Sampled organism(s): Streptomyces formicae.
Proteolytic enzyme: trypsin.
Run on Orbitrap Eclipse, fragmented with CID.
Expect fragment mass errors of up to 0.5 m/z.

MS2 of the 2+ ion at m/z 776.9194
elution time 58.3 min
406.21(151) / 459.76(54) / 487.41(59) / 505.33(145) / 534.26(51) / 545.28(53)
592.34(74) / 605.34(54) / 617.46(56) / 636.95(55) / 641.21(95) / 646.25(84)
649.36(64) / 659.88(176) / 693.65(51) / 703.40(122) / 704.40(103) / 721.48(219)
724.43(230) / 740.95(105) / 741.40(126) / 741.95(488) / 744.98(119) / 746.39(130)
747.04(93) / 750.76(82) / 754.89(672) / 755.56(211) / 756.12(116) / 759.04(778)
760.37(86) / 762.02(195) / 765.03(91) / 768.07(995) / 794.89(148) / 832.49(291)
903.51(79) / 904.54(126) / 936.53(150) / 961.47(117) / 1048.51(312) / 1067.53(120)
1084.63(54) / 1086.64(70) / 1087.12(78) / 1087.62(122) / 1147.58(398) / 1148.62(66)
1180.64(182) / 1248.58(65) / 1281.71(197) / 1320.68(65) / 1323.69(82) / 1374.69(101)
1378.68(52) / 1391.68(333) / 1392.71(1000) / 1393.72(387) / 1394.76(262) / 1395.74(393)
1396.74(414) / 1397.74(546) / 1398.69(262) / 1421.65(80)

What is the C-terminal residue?
That is arginine (R).

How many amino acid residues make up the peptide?
12 residues.

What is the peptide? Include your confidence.
1) [TMTpro]-TVSEGSAMLTPR	very high, 99%

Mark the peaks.
617.46 is y5, 832.49 is y8, 961.47 is y9, 1048.51 is y10, 1147.58 is y11, 406.21 is b1, 505.33 is b2, 592.34 is b3, 721.48 is b4, 936.53 is b7, 1067.53 is b8, 1180.64 is b9, 1281.71 is b10, 1378.68 is b11, 487.41 is b2-H2O, 703.40 is b4-H2O, 760.37 is b5-H2O, 768.07 is p-H2O^2+, 1148.62 is y11 13C

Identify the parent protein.
Regulatory protein, LuxR:Response regulator receiver (KY5_0642c, A0A291Q1P5), residues 117 to 128.